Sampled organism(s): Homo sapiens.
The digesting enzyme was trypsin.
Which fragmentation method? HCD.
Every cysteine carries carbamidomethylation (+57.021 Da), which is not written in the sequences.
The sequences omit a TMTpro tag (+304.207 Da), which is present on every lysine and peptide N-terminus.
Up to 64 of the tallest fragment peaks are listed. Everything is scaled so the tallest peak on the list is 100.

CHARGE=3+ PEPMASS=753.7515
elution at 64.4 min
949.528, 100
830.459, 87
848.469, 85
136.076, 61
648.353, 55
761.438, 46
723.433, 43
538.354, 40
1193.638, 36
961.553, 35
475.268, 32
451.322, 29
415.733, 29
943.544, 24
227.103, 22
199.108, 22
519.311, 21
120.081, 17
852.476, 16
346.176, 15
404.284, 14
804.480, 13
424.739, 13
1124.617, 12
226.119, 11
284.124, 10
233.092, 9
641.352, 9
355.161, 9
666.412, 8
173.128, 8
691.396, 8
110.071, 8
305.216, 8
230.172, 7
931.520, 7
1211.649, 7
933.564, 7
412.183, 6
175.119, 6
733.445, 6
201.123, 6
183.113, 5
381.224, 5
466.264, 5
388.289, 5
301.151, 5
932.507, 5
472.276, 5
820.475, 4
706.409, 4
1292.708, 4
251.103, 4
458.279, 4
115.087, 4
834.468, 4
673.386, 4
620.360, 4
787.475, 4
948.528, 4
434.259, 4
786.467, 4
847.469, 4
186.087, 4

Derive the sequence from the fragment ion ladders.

In neutral form, the 3+ precursor at m/z 753.7515 has a mass of 2258.233 Da.

y series read C-terminus first; origin at water plus a proton (19.018):
y1 451.322: +432.304 = K(+304.21)
y2 538.354: +87.032 = S
y3 666.412: +128.058 = Q
y4 723.433: +57.021 = G
y5 852.476: +129.043 = E
y6 949.528: +97.052 = P
Final y -> MH+: 1309.71 = an open gap

Reading from the N-terminal end, the b series starts at a proton (1.007):
b1 404.284: +403.277 = V with the terminal +304.21
b2 519.311: +115.027 = D
b3 648.353: +129.042 = E
b4 761.438: +113.085 = L/I
b5 848.469: +87.031 = S
b6 961.553: +113.084 = L/I
b7 1124.617: +163.064 = Y
b8 1211.649: +87.032 = S

From b 1211.649, y 949.528 and the neutral mass: 99.07 = V

matched_peptide = VDELSLYSVPEGQSK; calculated_mass = 2258.229 Da. The ladders do not distinguish L from I.

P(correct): 99%
Peak annotations:
y_1+: 451.32
y_2+: 538.35
y_3+: 666.41
y_4+: 723.43
y_5+: 852.48
y_6+: 949.53
y_6++: 475.27
b_1+: 404.28
b_2+: 519.31
b_3+: 648.35
b_4+: 761.44
b_5+: 848.47
b_6+: 961.55
b_7+: 1124.62
b_8+: 1211.65
y_4-NH3+: 706.41
y_5-H2O+: 834.47
y_6-H2O+: 931.52
y_6-NH3+: 932.51
y_6-H2O++: 466.26
b_5-H2O+: 830.46
b_6-H2O+: 943.54
b_8-H2O+: 1193.64
b_9-H2O+: 1292.71
a_3+: 620.36
a_4+: 733.45
a_5+: 820.48
a_6+: 933.56
int. LS-CO: 173.13
int. LS-H2O: 183.11
int. GQ: 186.09
int. PE-CO: 199.11
int. LS: 201.12
int. PE: 227.10
int. YS-H2O: 233.09
int. YS: 251.10
int. PEG: 284.12
int. PEGQ: 412.18
imm Y: 136.08
intact tag: 305.22